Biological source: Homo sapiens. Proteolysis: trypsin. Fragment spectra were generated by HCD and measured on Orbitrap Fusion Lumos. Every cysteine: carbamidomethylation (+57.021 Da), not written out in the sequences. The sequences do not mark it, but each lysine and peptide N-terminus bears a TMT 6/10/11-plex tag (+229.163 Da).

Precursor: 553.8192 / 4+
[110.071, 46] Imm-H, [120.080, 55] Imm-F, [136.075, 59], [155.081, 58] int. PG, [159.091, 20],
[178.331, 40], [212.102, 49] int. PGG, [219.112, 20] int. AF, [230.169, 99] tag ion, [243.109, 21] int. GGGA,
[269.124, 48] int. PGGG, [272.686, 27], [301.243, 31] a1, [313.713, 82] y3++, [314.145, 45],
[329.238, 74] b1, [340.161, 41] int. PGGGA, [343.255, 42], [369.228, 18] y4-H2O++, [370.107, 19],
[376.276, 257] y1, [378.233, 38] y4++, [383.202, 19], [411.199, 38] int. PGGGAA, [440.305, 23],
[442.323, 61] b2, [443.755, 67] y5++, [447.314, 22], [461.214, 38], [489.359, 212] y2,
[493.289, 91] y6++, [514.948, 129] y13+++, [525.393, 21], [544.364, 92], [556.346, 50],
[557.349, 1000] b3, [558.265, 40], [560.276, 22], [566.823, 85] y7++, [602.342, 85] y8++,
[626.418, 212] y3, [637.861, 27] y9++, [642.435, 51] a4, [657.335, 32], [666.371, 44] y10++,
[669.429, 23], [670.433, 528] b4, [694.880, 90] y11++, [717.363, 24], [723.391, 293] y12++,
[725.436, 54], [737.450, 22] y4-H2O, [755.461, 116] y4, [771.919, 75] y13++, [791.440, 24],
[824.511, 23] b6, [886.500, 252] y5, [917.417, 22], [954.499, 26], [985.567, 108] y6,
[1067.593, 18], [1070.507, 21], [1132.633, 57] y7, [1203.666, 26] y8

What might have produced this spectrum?
VIDLPGGGAAFVMEHLK - 99%